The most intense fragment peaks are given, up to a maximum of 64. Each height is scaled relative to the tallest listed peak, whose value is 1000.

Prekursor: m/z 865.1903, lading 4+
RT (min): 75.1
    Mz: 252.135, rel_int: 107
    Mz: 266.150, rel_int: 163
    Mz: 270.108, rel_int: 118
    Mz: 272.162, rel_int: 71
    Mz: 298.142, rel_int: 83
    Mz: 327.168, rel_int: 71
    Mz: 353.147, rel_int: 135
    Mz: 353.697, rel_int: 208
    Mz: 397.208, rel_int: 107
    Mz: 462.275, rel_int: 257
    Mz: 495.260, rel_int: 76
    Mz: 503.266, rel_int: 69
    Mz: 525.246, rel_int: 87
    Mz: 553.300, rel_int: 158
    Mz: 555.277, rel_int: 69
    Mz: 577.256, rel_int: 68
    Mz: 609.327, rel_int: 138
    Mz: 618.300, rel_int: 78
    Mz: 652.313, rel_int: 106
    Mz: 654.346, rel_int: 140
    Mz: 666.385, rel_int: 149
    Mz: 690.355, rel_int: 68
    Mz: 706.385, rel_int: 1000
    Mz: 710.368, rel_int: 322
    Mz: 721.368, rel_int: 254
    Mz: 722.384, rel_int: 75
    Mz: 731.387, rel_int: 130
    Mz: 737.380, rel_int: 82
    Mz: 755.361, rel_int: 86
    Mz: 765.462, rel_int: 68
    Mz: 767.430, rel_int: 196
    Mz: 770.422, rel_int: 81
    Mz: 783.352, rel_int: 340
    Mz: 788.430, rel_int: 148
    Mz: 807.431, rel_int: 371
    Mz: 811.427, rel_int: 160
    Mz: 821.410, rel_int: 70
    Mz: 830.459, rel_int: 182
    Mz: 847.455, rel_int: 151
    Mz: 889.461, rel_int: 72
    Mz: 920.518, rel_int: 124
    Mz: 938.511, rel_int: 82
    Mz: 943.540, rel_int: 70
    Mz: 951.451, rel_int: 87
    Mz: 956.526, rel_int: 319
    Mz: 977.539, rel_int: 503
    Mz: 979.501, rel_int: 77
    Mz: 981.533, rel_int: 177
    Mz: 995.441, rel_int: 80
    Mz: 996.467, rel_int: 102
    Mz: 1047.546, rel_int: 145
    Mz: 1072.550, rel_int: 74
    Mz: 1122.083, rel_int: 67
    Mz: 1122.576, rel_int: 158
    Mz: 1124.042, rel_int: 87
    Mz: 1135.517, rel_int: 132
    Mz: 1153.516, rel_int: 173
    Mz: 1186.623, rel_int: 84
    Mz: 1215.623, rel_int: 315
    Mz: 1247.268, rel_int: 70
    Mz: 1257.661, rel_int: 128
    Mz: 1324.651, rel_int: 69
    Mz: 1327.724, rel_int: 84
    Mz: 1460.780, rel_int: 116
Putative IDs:
1. GAMPPAPVPAGTPAPPGPATMMPDGTLGLTPPTTER(+6.02) [90%]
Chemical formula: C145[13C]6H243N39O47S3 | Theoretical neutral mass: 3456.7187 Da | Precursor mass error: +3.9 ppm | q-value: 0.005 | From protein: Non-POU domain-containing octamer-binding protein (NONO, Q15233) | Position in protein: 399-434 | Protein's organism: Homo sapiens | Observed mass: 3456.732 Da | Residues the ladder does not order: G1-A6, P7-V8, P9-A10, G11-T12, P13-A14, P15-M22, P23-L27, P32-R36
Matched peaks:
    Mz: 252.135, rel_int: 107, ion: int. PPG
    Mz: 266.150, rel_int: 163, ion: int. PPA
    Mz: 270.108, rel_int: 118, ion: int. PDG
    Mz: 272.162, rel_int: 71, ion: int. GTL
    Mz: 298.142, rel_int: 83, ion: ?
    Mz: 327.168, rel_int: 71, ion: int. PAGT
    Mz: 353.147, rel_int: 135, ion: ?
    Mz: 353.697, rel_int: 208, ion: y6²⁺
    Mz: 397.208, rel_int: 107, ion: int. TPPT
    Mz: 462.275, rel_int: 257, ion: int. PPAPV
    Mz: 495.260, rel_int: 76, ion: y4-NH3
    Mz: 503.266, rel_int: 69, ion: ?
    Mz: 525.246, rel_int: 87, ion: b6
    Mz: 553.300, rel_int: 158, ion: ?
    Mz: 555.277, rel_int: 69, ion: ?
    Mz: 577.256, rel_int: 68, ion: ?
    Mz: 609.327, rel_int: 138, ion: y5
    Mz: 618.300, rel_int: 78, ion: ?
    Mz: 652.313, rel_int: 106, ion: ?
    Mz: 654.346, rel_int: 140, ion: ?
    Mz: 666.385, rel_int: 149, ion: ?
    Mz: 690.355, rel_int: 68, ion: ?
    Mz: 706.385, rel_int: 1000, ion: y6
    Mz: 710.368, rel_int: 322, ion: ?
    Mz: 721.368, rel_int: 254, ion: b8
    Mz: 722.384, rel_int: 75, ion: y14-NH3²⁺
    Mz: 731.387, rel_int: 130, ion: ?
    Mz: 737.380, rel_int: 82, ion: ?
    Mz: 755.361, rel_int: 86, ion: ?
    Mz: 765.462, rel_int: 68, ion: ?
    Mz: 767.430, rel_int: 196, ion: ?
    Mz: 770.422, rel_int: 81, ion: ?
    Mz: 783.352, rel_int: 340, ion: ?
    Mz: 788.430, rel_int: 148, ion: ?
    Mz: 807.431, rel_int: 371, ion: y7
    Mz: 811.427, rel_int: 160, ion: ?
    Mz: 821.410, rel_int: 70, ion: ?
    Mz: 830.459, rel_int: 182, ion: ?
    Mz: 847.455, rel_int: 151, ion: ?
    Mz: 889.461, rel_int: 72, ion: b10
    Mz: 920.518, rel_int: 124, ion: y8
    Mz: 938.511, rel_int: 82, ion: ?
    Mz: 943.540, rel_int: 70, ion: ?
    Mz: 951.451, rel_int: 87, ion: ?
    Mz: 956.526, rel_int: 319, ion: ?
    Mz: 977.539, rel_int: 503, ion: y9
    Mz: 979.501, rel_int: 77, ion: ?
    Mz: 981.533, rel_int: 177, ion: ?
    Mz: 995.441, rel_int: 80, ion: ?
    Mz: 996.467, rel_int: 102, ion: ?
    Mz: 1047.546, rel_int: 145, ion: b12
    Mz: 1072.550, rel_int: 74, ion: ?
    Mz: 1122.083, rel_int: 67, ion: ?
    Mz: 1122.576, rel_int: 158, ion: ?
    Mz: 1124.042, rel_int: 87, ion: ?
    Mz: 1135.517, rel_int: 132, ion: ?
    Mz: 1153.516, rel_int: 173, ion: ?
    Mz: 1186.623, rel_int: 84, ion: ?
    Mz: 1215.623, rel_int: 315, ion: b14
    Mz: 1247.268, rel_int: 70, ion: ?
    Mz: 1257.661, rel_int: 128, ion: ?
    Mz: 1324.651, rel_int: 69, ion: ?
    Mz: 1327.724, rel_int: 84, ion: ?
    Mz: 1460.780, rel_int: 116, ion: y14

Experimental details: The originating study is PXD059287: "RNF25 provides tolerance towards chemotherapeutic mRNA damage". Sample: Homo sapiens. Experimental condition: strain: HAP1; material: cells; dose: 5 µM; time: 4 hours; extract: diGly (ubiquitin remnant) peptide enrichment. Enzyme used for proteolysis: trypsin. Fragment spectra were generated by HCD and measured on Q Exactive Plus.